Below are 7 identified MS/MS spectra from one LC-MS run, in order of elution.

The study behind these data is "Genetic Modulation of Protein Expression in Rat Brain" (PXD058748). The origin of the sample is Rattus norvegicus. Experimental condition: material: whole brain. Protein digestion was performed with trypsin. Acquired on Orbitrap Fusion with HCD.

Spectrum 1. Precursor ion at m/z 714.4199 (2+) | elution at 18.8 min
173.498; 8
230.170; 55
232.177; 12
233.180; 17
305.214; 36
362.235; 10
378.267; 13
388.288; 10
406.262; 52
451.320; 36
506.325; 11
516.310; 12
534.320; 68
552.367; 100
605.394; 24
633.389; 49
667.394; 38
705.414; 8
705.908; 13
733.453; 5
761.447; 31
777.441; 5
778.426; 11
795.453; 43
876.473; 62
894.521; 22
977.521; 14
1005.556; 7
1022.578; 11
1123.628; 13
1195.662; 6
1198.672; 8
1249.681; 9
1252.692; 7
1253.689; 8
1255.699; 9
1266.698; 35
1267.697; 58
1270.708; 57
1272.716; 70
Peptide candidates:
#1 [+304.2071]-TQVQDTK[+304.2071], probability 99%
Chemical formula: C49[13C]14H108N12[15N]4O20
Backbone bonds with an ion: 6 of 6
Fragment ions: 451.320 -> y1+, 552.367 -> y2+, 667.394 -> y3+, 795.453 -> y4+, 894.521 -> y5+, 1022.578 -> y6+, 406.262 -> b1+, 534.320 -> b2+, 633.389 -> b3+, 761.447 -> b4+, 876.473 -> b5+, 977.521 -> b6+, 777.441 -> y4-H2O+, 778.426 -> y4-NH3+, 1005.556 -> y6-NH3+, 516.310 -> b2-H2O+, 378.267 -> a1+, 506.325 -> a2+, 605.394 -> a3+, 733.453 -> a4+, 705.414 -> parent-H2O++, 705.908 -> parent-NH3++, 305.214 -> tag ion

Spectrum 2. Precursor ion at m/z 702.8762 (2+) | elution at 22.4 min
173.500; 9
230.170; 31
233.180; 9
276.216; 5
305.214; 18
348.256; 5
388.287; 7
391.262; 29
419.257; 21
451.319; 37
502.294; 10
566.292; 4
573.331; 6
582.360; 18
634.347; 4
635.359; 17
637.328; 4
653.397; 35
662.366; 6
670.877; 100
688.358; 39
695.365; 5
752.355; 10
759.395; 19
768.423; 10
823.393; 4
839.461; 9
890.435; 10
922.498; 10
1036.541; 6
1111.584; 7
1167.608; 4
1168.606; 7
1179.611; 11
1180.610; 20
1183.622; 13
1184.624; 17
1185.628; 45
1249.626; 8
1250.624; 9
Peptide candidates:
#1 [+304.2071]-NM[+15.9949]ADAMK[+304.2071], probability 99%
Chemical formula: C46[13C]14H103N11[15N]4O18S2
Backbone bonds with an ion: 6 of 6
Fragment ions: 451.319 -> y1+, 582.360 -> y2+, 653.397 -> y3+, 768.423 -> y4+, 839.461 -> y5+, 419.257 -> b1+, 566.292 -> b2+, 637.328 -> b3+, 752.355 -> b4+, 823.393 -> b5+, 922.498 -> y6-CH4SO+, 502.294 -> b2-CH4SO+, 573.331 -> b3-CH4SO+, 688.358 -> b4-CH4SO+, 759.395 -> b5-CH4SO+, 890.435 -> b6-CH4SO+, 391.262 -> a1+, 670.877 -> parent-CH4SO++, 305.214 -> tag ion

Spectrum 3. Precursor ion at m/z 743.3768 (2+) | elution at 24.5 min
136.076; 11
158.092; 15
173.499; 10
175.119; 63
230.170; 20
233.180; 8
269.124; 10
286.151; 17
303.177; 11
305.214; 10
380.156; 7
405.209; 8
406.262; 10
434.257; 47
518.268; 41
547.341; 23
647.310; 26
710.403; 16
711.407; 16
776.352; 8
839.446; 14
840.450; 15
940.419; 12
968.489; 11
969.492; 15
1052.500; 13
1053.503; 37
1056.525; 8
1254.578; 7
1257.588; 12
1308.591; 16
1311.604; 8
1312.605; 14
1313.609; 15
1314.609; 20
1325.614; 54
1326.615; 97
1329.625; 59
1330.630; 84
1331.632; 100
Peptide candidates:
#1 [+304.2071]-ELYEESQQR, probability 99%
Chemical formula: C57[13C]7H101N15[15N]2O23
Backbone bonds with an ion: 7 of 8
Fragment ions: 175.119 -> y1+, 303.177 -> y2+, 518.268 -> y4+, 647.310 -> y5+, 776.352 -> y6+, 1052.500 -> y8+, 434.257 -> b1+, 547.341 -> b2+, 710.403 -> b3+, 839.446 -> b4+, 968.489 -> b5+, 158.092 -> y1-NH3+, 286.151 -> y2-NH3+, 406.262 -> a1+, 136.076 -> imm Y, 305.214 -> tag ion, 840.450 -> b4+ isotope

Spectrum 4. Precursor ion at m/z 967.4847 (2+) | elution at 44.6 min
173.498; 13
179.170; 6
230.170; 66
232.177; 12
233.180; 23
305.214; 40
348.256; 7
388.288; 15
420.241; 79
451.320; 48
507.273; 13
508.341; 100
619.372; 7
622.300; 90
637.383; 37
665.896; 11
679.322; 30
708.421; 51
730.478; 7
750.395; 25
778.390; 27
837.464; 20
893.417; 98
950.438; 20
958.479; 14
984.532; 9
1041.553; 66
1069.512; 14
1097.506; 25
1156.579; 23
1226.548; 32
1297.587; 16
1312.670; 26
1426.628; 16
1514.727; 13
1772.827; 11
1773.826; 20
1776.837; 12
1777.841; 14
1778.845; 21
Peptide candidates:
#1 [+304.2071]-DSDGVDGFEAEGK[+304.2071], probability 99%
Chemical formula: C70[13C]14H130N16[15N]4O31
Backbone bonds with an ion: 12 of 12
Fragment ions: 451.320 -> y1+, 508.341 -> y2+, 637.383 -> y3+, 708.421 -> y4+, 837.464 -> y5+, 984.532 -> y6+, 1041.553 -> y7+, 1156.579 -> y8+, 1312.670 -> y10+, 1514.727 -> y12+, 420.241 -> b1+, 507.273 -> b2+, 622.300 -> b3+, 679.322 -> b4+, 778.390 -> b5+, 893.417 -> b6+, 950.438 -> b7+, 1097.506 -> b8+, 1226.548 -> b9+, 1297.587 -> b10+, 1426.628 -> b11+, 619.372 -> y3-H2O+, 750.395 -> a5+, 1069.512 -> a8+, 958.479 -> parent-H2O++, 305.214 -> tag ion

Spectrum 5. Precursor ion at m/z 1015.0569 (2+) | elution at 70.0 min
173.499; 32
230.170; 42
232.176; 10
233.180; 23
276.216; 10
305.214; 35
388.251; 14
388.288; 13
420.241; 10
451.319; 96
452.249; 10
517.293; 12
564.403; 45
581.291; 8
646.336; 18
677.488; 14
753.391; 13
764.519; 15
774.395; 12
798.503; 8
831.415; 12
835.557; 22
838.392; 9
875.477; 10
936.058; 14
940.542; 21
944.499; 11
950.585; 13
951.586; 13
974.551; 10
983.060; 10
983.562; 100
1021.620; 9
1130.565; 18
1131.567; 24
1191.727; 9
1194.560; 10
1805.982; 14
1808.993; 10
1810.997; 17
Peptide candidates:
#1 [+304.2071]-M[+15.9949]EEQGLADASLLK[+304.2071], probability 99%
Chemical formula: C75[13C]14H151N17[15N]4O29S
Backbone bonds with an ion: 10 of 12
Fragment ions: 451.319 -> y1+, 564.403 -> y2+, 677.488 -> y3+, 764.519 -> y4+, 835.557 -> y5+, 950.585 -> y6+, 1021.620 -> y7+, 1191.727 -> y9+, 452.249 -> b1+, 581.291 -> b2+, 838.392 -> b4+, 1194.560 -> b8+, 517.293 -> b2-CH4SO+, 646.336 -> b3-CH4SO+, 774.395 -> b4-CH4SO+, 831.415 -> b5-CH4SO+, 944.499 -> b6-CH4SO+, 1130.565 -> b8-CH4SO+, 983.060 -> parent-CH4SO++, 305.214 -> tag ion, 951.586 -> y6+ isotope, 1131.567 -> b8-CH4SO+ isotope

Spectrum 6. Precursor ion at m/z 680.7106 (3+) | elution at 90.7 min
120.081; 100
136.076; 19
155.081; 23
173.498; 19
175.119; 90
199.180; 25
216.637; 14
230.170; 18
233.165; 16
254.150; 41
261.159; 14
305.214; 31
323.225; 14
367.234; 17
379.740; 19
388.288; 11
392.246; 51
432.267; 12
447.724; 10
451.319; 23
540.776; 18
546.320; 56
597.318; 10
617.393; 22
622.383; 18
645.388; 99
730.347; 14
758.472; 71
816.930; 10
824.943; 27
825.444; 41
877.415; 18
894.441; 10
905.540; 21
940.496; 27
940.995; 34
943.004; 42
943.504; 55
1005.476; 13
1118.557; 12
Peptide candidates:
#1 [+304.2071]-SPGVLFLQFGEETRR, probability 99%
Chemical formula: C86[13C]7H147N23[15N]2O26
Backbone bonds with an ion: 8 of 14
Fragment ions: 175.119 -> y1+, 432.267 -> y3+, 216.637 -> y3++, 894.441 -> y7+, 447.724 -> y7++, 824.943 -> y14++, 392.246 -> b1+, 546.320 -> b3+, 645.388 -> b4+, 758.472 -> b5+, 905.540 -> b6+, 730.347 -> y6-NH3+, 877.415 -> y7-NH3+, 1005.476 -> y8-NH3+, 1118.557 -> y9-NH3+, 617.393 -> a4+, 155.081 -> internal-PG, 233.165 -> internal-LF-CO, 254.150 -> internal-PGV, 261.159 -> internal-LF, 367.234 -> internal-PGVL, 120.081 -> imm F, 305.214 -> tag ion, 825.444 -> y14++ isotope

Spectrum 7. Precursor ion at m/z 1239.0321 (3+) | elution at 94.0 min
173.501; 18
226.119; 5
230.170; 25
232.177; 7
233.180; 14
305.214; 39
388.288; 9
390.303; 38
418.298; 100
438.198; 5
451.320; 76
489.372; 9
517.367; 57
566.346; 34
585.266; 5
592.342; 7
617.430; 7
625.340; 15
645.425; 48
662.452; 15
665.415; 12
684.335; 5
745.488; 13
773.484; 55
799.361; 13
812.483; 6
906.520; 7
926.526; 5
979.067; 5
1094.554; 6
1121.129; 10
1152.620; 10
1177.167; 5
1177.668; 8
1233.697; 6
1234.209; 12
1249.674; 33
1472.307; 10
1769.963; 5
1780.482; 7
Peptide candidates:
#1 [+304.2071]-LVQQPQNASTFINRPALGILPPENFVDK[+304.2071], probability 90%
Chemical formula: C157[13C]14H274N40[15N]4O47
Backbone bonds with an ion: 12 of 27
Fragment ions: 451.320 -> y1+, 566.346 -> y2+, 665.415 -> y3+, 812.483 -> y4+, 926.526 -> y5+, 1152.620 -> y7+, 1249.674 -> y8+, 625.340 -> y8++, 418.298 -> b1+, 517.367 -> b2+, 645.425 -> b3+, 773.484 -> b4+, 1177.167 -> b19++, 390.303 -> a1+, 489.372 -> a2+, 617.430 -> a3+, 745.488 -> a4+, 226.119 -> internal-QP, 438.198 -> internal-PPEN, 585.266 -> internal-PPENF, 684.335 -> internal-PPENFV, 305.214 -> tag ion, 1177.668 -> b19++ isotope